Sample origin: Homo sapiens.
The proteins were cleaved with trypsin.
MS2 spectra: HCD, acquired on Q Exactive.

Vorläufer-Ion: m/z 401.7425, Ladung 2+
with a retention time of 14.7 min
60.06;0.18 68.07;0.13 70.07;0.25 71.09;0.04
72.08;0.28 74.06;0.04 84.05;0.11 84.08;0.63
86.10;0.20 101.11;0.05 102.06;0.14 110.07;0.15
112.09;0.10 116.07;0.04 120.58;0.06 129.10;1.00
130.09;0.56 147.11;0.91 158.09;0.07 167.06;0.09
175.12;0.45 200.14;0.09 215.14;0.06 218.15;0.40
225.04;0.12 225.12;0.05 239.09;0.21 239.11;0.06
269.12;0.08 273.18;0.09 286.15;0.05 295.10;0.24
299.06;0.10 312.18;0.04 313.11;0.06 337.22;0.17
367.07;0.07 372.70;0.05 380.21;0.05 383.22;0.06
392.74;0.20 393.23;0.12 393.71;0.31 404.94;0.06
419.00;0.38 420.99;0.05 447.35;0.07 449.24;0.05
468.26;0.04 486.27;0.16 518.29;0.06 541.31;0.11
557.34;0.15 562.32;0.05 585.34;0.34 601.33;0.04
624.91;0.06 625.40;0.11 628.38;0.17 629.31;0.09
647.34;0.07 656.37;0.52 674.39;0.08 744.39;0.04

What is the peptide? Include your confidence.
ERVTVAK 99%

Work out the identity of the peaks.
immonium V: 72.08
immonium T: 74.06
immonium E-18: 84.05
immonium K-17: 84.08
immonium K: 101.11
a(1): 102.06
immonium R-17: 112.09
y(1)-18: 129.10
y(1)-17: 130.09
y(1): 147.11
y(2)-18: 200.14
y(2): 218.15
b(2)-17: 269.12
b(2): 286.15
y(6)^2: 337.22
parent-18^2: 392.74
parent-17^2: 393.23
b(4)-18: 468.26
b(4): 486.27
a(5): 557.34
b(5): 585.34
a(6): 628.38
b(6): 656.37

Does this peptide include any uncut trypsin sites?
1 missed: after R2.